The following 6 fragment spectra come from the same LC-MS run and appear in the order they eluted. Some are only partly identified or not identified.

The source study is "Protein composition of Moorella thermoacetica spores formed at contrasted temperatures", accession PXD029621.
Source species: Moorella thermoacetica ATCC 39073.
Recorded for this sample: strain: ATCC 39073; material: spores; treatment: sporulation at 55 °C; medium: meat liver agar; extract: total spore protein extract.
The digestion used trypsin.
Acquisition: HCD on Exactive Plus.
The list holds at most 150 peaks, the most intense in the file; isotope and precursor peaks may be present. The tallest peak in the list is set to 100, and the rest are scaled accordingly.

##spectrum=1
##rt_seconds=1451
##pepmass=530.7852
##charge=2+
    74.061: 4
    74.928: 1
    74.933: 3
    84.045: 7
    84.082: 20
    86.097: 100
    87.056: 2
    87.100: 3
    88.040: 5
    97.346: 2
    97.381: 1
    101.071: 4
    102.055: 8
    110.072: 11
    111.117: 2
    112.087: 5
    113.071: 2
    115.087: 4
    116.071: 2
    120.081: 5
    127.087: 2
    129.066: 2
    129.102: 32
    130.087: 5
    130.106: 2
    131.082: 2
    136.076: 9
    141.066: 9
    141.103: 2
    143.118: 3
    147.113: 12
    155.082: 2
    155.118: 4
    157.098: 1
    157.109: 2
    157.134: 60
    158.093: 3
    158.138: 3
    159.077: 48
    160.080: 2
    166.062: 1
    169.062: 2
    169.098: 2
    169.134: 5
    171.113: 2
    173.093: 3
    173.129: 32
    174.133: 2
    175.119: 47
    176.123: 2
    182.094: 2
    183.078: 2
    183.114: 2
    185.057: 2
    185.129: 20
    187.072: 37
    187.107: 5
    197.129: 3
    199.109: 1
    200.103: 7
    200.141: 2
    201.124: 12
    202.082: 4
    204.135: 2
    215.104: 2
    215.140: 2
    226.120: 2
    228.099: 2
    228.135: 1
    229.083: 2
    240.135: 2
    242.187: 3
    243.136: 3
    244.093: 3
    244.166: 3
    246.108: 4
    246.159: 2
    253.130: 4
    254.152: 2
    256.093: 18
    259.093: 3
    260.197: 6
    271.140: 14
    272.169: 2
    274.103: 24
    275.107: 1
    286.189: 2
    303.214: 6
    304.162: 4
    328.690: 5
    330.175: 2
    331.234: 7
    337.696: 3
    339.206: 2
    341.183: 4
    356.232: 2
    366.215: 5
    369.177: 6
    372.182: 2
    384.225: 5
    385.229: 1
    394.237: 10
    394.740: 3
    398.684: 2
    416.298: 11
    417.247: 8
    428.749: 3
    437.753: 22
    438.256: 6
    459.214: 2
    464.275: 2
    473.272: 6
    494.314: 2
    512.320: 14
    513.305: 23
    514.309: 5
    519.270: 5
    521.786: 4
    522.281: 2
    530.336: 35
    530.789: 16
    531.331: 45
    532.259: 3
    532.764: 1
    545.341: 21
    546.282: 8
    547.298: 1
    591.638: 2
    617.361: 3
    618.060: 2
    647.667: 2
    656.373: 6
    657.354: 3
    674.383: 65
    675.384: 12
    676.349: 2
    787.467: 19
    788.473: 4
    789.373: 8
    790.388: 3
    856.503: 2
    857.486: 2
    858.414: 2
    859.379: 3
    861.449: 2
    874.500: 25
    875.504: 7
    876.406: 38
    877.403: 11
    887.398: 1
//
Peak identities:
175.12 y1 +R
303.21 y2 +K
416.30 y3 +I
545.34 y4 +E
674.38 y5 +E
337.70 y5²⁺
787.47 y6 +I
394.24 y6²⁺
874.50 y7 +S
437.75 y7²⁺
473.27 y8²⁺ +A
187.07 b2 +DA
274.10 b3 +S
157.11 y1-H2O
158.09 y1-NH3
286.19 y2-NH3
656.37 y5-H2O
657.35 y5-NH3
328.69 y5-H2O²⁺
428.75 y7-H2O²⁺
169.06 b2-H2O
256.09 b3-H2O
369.18 b4-H2O
88.04 a1
159.08 a2
246.11 a3
530.79 p²⁺
173.13 SI-CO internal
183.11 SI-H2O internal
201.12 SI internal
215.14 IE-CO internal
242.19 IK internal
243.14 IE internal
259.09 EE internal
84.05 immonium E-H2O
84.08 immonium K-NH3
86.10 immonium L/I
102.06 immonium E
112.09 immonium R-NH3
87.10 immonium L/I iso1
160.08 a2 iso1
174.13 SI-CO internal iso1
176.12 y1 iso1
275.11 b3 iso1
394.74 y6²⁺ iso1
438.26 y7²⁺ iso1
675.38 y5 iso1
788.47 y6 iso1
875.50 y7 iso1
Likeliest peptide: DASIEEIKR (confidence 0.99)
Mods: none
Share of listed intensity explained: 53%
Bonds covered: 8 of 8
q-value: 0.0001
Measured neutral mass: 1059.556 Da

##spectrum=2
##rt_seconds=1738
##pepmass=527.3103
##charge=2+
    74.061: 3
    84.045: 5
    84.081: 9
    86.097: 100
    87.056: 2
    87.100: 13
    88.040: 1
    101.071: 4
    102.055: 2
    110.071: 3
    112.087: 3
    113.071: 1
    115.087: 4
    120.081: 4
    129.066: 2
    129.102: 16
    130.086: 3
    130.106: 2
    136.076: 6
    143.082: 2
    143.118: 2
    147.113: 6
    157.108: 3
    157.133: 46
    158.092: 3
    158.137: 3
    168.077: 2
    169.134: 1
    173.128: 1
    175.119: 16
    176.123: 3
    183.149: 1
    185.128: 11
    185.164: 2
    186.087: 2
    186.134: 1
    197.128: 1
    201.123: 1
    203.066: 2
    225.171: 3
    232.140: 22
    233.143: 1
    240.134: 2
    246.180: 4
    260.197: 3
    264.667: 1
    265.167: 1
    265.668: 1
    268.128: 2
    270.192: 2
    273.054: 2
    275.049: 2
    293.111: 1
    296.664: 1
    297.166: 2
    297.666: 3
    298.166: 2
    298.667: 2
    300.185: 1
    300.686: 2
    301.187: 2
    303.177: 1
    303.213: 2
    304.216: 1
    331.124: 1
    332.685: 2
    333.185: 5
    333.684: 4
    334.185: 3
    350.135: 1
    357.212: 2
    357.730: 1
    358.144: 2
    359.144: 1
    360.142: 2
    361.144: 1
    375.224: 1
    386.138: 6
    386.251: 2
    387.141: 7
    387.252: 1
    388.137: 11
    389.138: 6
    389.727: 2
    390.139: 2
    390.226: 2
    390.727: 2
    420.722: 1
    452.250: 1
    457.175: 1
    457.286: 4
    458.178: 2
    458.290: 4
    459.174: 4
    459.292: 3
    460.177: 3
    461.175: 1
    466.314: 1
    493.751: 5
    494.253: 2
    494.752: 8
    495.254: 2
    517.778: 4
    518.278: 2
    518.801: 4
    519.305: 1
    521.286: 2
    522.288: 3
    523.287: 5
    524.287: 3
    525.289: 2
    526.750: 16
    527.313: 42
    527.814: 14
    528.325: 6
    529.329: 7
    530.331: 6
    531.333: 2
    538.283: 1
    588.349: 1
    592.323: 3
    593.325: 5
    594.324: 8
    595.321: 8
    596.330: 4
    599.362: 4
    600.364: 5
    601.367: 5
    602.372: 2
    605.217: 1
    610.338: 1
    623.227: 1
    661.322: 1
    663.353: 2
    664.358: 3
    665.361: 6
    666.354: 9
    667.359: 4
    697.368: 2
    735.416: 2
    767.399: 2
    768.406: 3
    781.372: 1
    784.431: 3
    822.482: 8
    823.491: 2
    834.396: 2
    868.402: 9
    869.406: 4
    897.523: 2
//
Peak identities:
175.12 y1 +R
232.14 y2 +G
784.43 y7
897.52 y8 +L
270.19 b2 +RL
466.31 b4 +PV
822.48 b7 +IQD
157.11 y1-H2O
158.09 y1-NH3
767.40 y7-NH3
518.80 p-NH3²⁺
527.31 p²⁺
84.05 immonium Q-NH3
86.10 immonium L/I
88.04 immonium D
101.07 immonium Q
112.09 immonium R-NH3
87.10 immonium L/I iso1
176.12 y1 iso1
233.14 y2 iso1
519.31 p-NH3²⁺ iso1
527.81 p²⁺ iso1
823.49 b7 iso1
Likeliest peptide: RLPVIQDGR (confidence 0.45); else RLPVLQDGR (confidence 0.45)
These differ only by I and L, which have the same mass.
Measured neutral mass: 1052.606 Da

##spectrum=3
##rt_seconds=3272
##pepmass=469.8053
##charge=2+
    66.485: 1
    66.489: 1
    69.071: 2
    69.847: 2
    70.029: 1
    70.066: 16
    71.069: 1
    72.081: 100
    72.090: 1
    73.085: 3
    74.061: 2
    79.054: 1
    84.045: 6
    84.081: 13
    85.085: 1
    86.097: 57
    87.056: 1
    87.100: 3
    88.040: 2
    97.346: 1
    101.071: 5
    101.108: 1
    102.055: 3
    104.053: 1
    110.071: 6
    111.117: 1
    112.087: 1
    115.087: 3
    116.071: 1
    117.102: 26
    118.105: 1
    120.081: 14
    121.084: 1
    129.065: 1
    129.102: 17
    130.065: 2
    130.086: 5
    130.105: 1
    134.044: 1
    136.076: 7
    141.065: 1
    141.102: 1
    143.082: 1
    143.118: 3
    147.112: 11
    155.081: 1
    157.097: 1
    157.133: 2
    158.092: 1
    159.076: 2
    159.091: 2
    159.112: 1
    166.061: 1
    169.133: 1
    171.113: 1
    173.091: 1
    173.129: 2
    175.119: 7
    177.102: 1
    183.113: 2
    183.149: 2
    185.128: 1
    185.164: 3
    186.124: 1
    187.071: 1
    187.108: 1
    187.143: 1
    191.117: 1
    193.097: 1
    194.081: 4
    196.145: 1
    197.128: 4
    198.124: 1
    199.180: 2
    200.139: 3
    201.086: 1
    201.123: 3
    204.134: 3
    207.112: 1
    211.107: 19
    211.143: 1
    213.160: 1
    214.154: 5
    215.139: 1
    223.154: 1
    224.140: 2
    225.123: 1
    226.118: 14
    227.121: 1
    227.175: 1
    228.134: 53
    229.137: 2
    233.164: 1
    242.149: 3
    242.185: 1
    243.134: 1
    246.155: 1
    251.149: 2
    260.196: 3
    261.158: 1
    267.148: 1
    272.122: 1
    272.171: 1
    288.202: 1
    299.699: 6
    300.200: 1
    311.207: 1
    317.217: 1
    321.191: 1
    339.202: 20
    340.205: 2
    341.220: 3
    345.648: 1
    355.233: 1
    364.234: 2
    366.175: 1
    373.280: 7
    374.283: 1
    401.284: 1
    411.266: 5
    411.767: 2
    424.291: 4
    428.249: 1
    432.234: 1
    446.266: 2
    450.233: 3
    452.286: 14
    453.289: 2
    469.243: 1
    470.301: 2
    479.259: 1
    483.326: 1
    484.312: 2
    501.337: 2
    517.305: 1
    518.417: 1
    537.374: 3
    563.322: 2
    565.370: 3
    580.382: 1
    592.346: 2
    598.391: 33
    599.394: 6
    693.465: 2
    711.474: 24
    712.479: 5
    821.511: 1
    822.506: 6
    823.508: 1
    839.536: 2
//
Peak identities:
147.11 y1 +K
260.20 y2 +L
373.28 y3 +L
501.34 y4 +Q
598.39 y5 +P
299.70 y5²⁺
711.47 y6 +L
839.54 y7 +Q
228.13 b2 +VQ
341.22 b3 +L
129.10 y1-H2O
130.09 y1-NH3
242.19 y2-H2O
483.33 y4-H2O
484.31 y4-NH3
822.51 y7-NH3
211.11 b2-NH3
200.14 a2
183.15 LP-CO internal
198.12 PQ-CO internal
199.18 LL-CO internal
211.14 LP internal
214.15 QL-CO internal
226.12 PQ internal
227.18 LL internal
242.15 QL internal
339.20 QLP internal
355.23 QLL internal
452.29 LPQL internal
70.07 immonium P
72.08 immonium V
84.05 immonium Q-NH3
84.08 immonium K-NH3
86.10 immonium L/I
101.07 immonium Q
101.11 immonium K
71.07 immonium P iso1
73.09 immonium V iso1
85.09 immonium K-NH3 iso1
87.10 immonium L/I iso1
130.11 y1-H2O iso1
227.12 PQ internal iso1
229.14 b2 iso1
300.20 y5²⁺ iso1
340.21 QLP internal iso1
374.28 y3 iso1
453.29 LPQL internal iso1
599.39 y5 iso1
712.48 y6 iso1
823.51 y7-NH3 iso1
Likeliest peptide: VQLPQLLK (confidence 0.99)
Mods: none
Share of listed intensity explained: 71%
Bonds covered: 7 of 7
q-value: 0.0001
Measured neutral mass: 937.596 Da

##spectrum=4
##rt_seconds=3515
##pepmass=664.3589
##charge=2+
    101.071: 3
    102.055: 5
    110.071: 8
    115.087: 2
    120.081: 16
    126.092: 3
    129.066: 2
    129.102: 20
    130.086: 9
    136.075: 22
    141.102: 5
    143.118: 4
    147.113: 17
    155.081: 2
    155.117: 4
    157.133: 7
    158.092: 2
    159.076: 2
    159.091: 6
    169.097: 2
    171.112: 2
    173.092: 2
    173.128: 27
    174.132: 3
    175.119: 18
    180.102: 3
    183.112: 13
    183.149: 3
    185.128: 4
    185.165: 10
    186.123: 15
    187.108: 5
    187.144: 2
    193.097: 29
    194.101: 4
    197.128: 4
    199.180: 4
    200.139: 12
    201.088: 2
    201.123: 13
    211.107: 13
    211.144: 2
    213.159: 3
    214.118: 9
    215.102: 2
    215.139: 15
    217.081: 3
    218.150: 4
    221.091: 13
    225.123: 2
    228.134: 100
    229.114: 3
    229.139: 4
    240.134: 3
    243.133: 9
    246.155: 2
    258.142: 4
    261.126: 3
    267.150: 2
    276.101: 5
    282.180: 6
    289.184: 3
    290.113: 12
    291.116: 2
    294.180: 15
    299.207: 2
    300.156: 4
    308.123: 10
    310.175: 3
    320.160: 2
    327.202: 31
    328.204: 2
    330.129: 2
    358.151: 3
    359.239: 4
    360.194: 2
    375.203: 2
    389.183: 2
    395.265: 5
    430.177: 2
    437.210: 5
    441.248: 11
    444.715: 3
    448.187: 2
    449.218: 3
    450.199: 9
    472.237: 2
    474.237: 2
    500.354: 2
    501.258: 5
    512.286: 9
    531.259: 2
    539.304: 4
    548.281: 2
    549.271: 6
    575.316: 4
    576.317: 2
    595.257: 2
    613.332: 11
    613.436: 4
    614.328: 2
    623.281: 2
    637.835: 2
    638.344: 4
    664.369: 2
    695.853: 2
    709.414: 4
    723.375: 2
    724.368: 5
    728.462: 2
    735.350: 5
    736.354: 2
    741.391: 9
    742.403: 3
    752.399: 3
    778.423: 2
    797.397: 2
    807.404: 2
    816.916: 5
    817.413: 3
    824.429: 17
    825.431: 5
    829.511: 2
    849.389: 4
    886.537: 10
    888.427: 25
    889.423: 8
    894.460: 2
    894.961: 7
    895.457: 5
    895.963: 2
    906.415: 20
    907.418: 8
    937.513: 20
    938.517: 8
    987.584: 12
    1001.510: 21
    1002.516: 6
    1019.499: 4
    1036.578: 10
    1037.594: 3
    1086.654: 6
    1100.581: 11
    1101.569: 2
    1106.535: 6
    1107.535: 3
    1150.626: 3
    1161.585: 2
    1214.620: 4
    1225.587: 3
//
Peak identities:
147.11 y1 +K
294.18 y2 +F
441.25 y3 +F
512.29 y4 +A
613.33 y5 +T
741.39 y6 +Q
888.43 y7 +M(+15.99)
444.72 y7²⁺
1001.51 y8 +I
501.26 y8²⁺
1100.58 y9 +V
1214.62 y10 +N
228.13 b2 +IN
327.20 b3 +V
129.10 y1-H2O
130.09 y1-NH3
723.38 y6-H2O
724.37 y6-NH3
824.43 y7-CH4SO
937.51 y8-CH4SO
1036.58 y9-CH4SO
1150.63 y10-CH4SO
211.11 b2-NH3
310.18 b3-NH3
200.14 a2
299.21 a3
320.16 TAF internal
360.19 VIM(+15.99) internal
389.18 IM(+15.99)Q internal
448.19 M(+15.99)QTA internal
474.24 NVIM(+15.99) internal
101.07 immonium Q
120.08 immonium F
229.14 b2 iso1
328.20 b3 iso1
825.43 y7-CH4SO iso1
889.42 y7 iso1
938.52 y8-CH4SO iso1
1002.52 y8 iso1
Likeliest peptide: INVIM(+15.99)QTAFFK (confidence 0.99)
Mods: oxidation on M5
Share of listed intensity explained: 44%
Bonds covered: 10 of 10
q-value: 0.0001
Measured neutral mass: 1326.703 Da
Probably co-isolated: GYSLGNWVC(+57.02)AAK/2 at m/z 663.32, with y2 218.15, b2 221.09, y3 289.18, b3 308.12, y4 449.22, y5 548.28

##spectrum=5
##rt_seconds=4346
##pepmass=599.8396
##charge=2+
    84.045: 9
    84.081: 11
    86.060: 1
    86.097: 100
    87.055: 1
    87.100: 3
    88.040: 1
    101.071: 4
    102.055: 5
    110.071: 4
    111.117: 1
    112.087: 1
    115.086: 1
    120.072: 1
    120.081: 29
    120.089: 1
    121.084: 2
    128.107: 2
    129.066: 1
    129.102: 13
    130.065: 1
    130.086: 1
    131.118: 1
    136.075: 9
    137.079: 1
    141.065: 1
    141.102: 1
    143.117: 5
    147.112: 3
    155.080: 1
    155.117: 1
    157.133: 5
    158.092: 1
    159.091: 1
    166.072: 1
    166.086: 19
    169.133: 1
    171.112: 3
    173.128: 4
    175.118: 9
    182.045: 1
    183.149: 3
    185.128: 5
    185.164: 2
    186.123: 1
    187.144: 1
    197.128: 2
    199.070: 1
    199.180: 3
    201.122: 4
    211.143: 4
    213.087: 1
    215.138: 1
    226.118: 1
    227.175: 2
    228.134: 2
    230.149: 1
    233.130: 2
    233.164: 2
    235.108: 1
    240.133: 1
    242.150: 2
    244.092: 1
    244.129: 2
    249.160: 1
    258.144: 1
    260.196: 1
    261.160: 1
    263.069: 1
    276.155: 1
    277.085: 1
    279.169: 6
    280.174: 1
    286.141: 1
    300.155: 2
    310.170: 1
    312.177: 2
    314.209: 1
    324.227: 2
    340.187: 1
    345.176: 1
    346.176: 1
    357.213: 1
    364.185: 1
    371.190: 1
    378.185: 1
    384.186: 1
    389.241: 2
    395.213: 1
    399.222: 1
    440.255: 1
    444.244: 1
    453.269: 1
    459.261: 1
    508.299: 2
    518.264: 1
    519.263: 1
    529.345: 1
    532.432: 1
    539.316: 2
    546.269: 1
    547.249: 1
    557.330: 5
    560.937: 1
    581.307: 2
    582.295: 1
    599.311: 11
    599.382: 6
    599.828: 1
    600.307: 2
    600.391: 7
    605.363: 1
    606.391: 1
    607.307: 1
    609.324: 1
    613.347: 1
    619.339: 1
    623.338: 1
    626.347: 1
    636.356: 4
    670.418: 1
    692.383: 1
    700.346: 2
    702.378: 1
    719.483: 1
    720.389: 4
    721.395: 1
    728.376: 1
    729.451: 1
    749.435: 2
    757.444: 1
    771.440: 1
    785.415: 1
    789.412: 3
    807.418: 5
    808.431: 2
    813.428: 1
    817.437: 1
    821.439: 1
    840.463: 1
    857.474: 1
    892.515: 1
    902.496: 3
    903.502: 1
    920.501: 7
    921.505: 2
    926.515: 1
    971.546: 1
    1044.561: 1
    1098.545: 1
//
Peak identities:
166.09 y1 +F
279.17 y2 +L
201.12 b2 +VT
444.24 b4 +DK
557.33 b5 +I
720.39 b6 +Y
807.42 b7 +S
920.50 b8 +L
261.16 y2-H2O
539.32 b5-H2O
702.38 b6-H2O
789.41 b7-H2O
395.21 b7-H2O²⁺
902.50 b8-H2O
173.13 a2
892.52 a8
199.18 LL-CO internal
227.18 LL internal
244.13 DK internal
345.18 TDK internal
346.18 IYS-H2O internal
357.21 DKI internal
364.19 IYS internal
84.08 immonium K-NH3
86.10 immonium L/I
88.04 immonium D
120.08 immonium F
136.08 immonium Y
87.10 immonium L/I iso1
121.08 immonium F iso1
137.08 immonium Y iso1
280.17 y2 iso1
721.40 b6 iso1
903.50 b8-H2O iso1
921.51 b8 iso1
Likeliest peptide: VTDKIYSLLF (confidence 0.99)
Mods: none
Share of listed intensity explained: 55%
Bonds covered: 7 of 9
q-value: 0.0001
Measured neutral mass: 1197.665 Da

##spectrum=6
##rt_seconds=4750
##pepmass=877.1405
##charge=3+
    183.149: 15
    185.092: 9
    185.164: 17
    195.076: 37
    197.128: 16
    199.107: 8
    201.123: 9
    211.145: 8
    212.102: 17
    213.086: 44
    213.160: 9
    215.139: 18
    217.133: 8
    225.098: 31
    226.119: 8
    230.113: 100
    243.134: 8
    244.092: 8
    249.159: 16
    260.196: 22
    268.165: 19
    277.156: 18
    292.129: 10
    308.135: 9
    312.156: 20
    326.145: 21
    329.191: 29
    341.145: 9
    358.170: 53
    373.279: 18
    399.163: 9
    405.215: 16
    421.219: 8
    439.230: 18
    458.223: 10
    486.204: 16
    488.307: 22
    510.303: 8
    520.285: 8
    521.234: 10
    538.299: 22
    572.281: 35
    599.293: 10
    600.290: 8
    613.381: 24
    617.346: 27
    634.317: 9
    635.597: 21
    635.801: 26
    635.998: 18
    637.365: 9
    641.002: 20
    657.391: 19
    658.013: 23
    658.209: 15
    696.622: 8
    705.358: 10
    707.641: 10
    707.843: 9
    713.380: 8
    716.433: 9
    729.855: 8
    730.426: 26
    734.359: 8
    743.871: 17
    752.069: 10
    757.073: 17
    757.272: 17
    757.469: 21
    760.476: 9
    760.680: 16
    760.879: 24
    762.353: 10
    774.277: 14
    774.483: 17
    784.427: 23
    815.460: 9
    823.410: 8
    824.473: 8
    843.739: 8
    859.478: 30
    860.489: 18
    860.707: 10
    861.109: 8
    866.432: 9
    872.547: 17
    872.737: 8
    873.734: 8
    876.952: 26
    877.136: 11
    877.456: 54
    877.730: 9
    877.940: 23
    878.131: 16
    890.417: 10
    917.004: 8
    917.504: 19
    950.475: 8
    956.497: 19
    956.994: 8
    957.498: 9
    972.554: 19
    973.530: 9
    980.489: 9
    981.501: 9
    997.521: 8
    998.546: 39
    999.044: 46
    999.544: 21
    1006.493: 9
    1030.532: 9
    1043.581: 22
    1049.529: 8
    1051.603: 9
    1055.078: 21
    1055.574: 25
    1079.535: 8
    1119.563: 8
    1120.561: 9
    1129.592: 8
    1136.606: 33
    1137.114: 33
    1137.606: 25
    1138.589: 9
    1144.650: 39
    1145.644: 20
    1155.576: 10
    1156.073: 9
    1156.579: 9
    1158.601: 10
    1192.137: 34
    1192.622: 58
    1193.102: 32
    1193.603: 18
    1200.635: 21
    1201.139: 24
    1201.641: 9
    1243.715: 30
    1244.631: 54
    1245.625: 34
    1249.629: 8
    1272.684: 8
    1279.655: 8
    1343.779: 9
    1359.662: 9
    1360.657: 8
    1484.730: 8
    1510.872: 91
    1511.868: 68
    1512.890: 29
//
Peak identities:
260.20 y2 +LK
373.28 y3 +L
488.31 y4 +D
617.35 y5 +E
730.43 y6 +L
859.48 y7 +E
972.55 y8 +L
1043.58 y9 +A
1144.65 y10 +T
1243.72 y11 +V
1510.87 y14 +PAV
824.47 y15²⁺ +H
917.00 y17²⁺ +GQ
998.55 y18²⁺ +Y
1055.08 y19²⁺ +L
1136.61 y20²⁺ +Y
1200.64 y21²⁺ +Q
230.11 b2 +TQ
358.17 b3 +Q
521.23 b4 +Y
634.32 b5 +L
950.48 b17²⁺
815.46 y15-H2O²⁺
1192.14 y21-NH3²⁺
212.10 b2-H2O
213.09 b2-NH3
341.15 b3-NH3
635.80 b11-NH3²⁺
734.36 b13-H2O²⁺
1120.56 b20-NH3²⁺
877.14 p³⁺
268.17 PAV internal
486.20 YGQH internal
860.49 y7 iso1
999.04 y18²⁺ iso1
999.54 y18²⁺ iso2
1055.57 y19²⁺ iso1
1137.11 y20²⁺ iso1
1137.61 y20²⁺ iso2
1145.64 y10 iso1
1201.14 y21²⁺ iso1
1201.64 y21²⁺ iso2
1511.87 y14 iso1
Likeliest peptide: TQQYLYGQHPAVVTALELEDLLK (confidence 0.90)
Mods: none
Share of listed intensity explained: 42%
Bonds covered: 17 of 22
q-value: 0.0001
Measured neutral mass: 2628.400 Da